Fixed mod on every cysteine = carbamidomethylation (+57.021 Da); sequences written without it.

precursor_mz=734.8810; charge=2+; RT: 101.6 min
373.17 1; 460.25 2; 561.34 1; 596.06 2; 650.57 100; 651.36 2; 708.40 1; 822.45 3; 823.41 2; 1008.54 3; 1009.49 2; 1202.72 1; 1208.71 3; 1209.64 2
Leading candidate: LFSLWNFTSPEK
Posterior probability: 90%
Modifications: none
Theoretical neutral mass: 1467.7398 Da
Error: +5.2 ppm
Species: Mesomycoplasma hyopneumoniae
Measured neutral mass: 1467.747 Da
Cleavage: one end was not made by the enzyme
Order not fixed by the main ion series: L1-F2, S3-L4, P10-K12
Fragment ions:
1008.54	y8
1208.71	y10
822.45	y7
460.25	y4
1209.64	y10 M+1
823.41	y7 M+1
708.40	y6
561.34	y5
373.17	y3

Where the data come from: The study covers Mesomycoplasma hyopneumoniae 232 and Mycoplasma feriruminatoris. Experimental condition: strain: 232; material: cells; medium: Hayflick medium without glucose with 0.5% sodium pyruvate; time: 48 h growth. Digested with trypsin. The instrument in this experiment was LTQ Orbitrap Velos; ions were fragmented by CID. Fragment tolerance: 0.5 m/z.